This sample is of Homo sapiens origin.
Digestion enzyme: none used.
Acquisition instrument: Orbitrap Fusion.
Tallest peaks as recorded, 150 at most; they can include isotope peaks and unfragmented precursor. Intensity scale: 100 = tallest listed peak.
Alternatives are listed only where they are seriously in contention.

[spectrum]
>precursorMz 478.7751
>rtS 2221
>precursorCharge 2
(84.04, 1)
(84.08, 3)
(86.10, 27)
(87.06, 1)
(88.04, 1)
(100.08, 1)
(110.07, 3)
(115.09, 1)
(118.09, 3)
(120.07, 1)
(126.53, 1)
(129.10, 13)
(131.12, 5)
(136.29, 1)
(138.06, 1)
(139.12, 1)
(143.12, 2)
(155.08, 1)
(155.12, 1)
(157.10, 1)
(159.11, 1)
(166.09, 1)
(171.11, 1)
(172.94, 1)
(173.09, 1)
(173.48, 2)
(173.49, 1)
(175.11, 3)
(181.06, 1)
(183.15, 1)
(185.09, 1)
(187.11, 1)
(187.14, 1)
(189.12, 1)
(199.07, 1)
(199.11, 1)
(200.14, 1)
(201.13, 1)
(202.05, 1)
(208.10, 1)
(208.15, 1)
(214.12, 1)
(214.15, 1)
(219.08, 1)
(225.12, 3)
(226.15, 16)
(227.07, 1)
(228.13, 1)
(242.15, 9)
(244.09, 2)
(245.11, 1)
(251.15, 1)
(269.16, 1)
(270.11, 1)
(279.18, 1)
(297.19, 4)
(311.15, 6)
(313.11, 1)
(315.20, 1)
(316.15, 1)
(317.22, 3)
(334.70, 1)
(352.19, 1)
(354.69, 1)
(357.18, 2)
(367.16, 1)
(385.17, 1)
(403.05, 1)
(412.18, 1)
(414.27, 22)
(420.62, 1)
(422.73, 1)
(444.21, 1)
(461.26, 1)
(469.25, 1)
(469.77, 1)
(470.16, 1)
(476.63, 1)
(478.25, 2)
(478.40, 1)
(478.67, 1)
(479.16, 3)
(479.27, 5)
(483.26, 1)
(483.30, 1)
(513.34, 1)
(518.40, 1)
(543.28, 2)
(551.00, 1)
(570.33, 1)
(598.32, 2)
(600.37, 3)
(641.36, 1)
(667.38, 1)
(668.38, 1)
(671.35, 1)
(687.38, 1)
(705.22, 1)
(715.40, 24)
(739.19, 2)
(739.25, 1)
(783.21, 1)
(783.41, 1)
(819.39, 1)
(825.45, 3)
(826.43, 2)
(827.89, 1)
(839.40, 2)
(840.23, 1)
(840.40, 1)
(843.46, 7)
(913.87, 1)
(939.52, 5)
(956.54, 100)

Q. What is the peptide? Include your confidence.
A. IQDSVPKAV
Match confidence: 0.99

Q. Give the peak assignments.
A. 956.54 (precursor) | 86.10 (Imm-L/I) | 715.40 (y7) | 414.27 (y4) | 242.15 (b2) | 843.46 (y8) | 297.19 (int. PKA) | 84.08 (Imm-K-NH3) | 825.45 (y8-H2O) | 118.09 (y1) | 600.37 (y6) | 317.22 (y3) | 225.12 (b2-NH3) | 826.43 (y8-NH3) | 543.28 (b5) | 357.18 (b3) | 84.04 (Imm-Q-NH3) | 189.12 (y2) | 513.34 (y5) | 444.21 (b4) | 171.11 (y2-H2O) | 469.77 (precursor-H2O²⁺) | 100.08 (y1-H2O) | 214.15 (a2) | 88.04 (Imm-D)

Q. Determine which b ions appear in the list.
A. b2, b3, b4 and b5.